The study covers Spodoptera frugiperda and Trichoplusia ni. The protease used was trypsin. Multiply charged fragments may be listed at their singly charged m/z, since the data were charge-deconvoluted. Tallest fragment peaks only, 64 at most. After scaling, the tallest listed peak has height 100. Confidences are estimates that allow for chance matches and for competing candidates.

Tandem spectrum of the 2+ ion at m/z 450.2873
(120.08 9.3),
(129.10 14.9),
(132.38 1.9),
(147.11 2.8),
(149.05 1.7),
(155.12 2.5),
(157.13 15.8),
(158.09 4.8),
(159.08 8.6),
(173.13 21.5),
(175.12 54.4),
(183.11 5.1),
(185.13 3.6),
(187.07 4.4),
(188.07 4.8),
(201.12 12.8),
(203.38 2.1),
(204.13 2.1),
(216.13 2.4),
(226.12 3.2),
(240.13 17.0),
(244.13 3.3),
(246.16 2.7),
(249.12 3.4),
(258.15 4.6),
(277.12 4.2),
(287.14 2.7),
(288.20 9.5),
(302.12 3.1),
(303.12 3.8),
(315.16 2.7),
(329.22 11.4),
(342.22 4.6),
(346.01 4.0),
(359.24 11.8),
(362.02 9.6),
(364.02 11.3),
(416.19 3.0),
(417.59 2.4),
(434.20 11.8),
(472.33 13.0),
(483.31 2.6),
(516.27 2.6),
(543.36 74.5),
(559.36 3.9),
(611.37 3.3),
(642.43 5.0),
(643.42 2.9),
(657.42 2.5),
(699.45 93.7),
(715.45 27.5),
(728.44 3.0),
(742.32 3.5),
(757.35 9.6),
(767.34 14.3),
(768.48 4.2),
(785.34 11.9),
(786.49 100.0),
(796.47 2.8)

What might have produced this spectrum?
1) LSGVALLAR 0.99

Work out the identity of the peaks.
  786.49 y(8)
  699.45 y(7)
  543.36 y(5)
  175.12 y(1)
  173.13 a(2)
  240.13 b(3)-H2O
  157.13 internal-AL-CO
  472.33 y(4)
  201.12 b(2)
  359.24 y(3)
  183.11 b(2)-H2O
  642.43 y(6)
  158.09 y(1)-NH3
  258.15 b(3)
  342.22 y(3)-NH3
  768.48 y(8)-H2O
  185.13 internal-AL
  244.13 internal-SGV
  246.16 y(2)

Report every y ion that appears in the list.
y1, y2, y3, y4, y5, y6, y7 and y8.

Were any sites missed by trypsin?
There are none.